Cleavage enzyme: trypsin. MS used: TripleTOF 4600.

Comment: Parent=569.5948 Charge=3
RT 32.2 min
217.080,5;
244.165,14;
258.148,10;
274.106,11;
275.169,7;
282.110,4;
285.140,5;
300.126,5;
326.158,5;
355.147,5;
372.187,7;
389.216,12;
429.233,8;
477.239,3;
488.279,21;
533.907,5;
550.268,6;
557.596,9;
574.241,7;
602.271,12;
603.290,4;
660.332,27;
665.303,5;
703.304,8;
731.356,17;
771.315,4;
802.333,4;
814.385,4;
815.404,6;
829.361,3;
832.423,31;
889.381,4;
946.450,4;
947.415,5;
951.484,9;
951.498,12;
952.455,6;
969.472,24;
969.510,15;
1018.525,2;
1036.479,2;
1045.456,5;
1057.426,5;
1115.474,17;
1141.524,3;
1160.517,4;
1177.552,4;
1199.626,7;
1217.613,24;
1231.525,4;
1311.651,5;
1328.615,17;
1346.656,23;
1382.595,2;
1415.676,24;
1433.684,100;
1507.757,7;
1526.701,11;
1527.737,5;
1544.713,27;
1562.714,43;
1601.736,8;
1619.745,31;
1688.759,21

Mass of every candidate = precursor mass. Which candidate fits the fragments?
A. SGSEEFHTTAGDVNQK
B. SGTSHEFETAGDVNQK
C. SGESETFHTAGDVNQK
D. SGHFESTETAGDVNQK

Answer: C (SGESETFHTAGDVNQK). Matched b and y ions by option: 10 for A, 9 for B, 13 for C and 8 for D.

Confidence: 99%
Annotation: 258.148 = y2-NH3, 274.106 = b3, 275.169 = y2, 372.187 = y3-NH3, 389.216 = y3, 488.279 = y4, 550.268 = y10-NH3++, 660.332 = y6, 665.303 = y12-NH3++, 731.356 = y7, 815.404 = y8-NH3, 832.423 = y8, 952.455 = y9-NH3, 969.472 = y9, 1217.613 = y11, 1328.615 = y12-H2O, 1346.656 = y12, 1415.676 = y13-H2O, 1433.684 = y13, 1544.713 = y14-H2O, 1562.714 = y14, 1601.736 = y15-H2O, 1619.745 = y15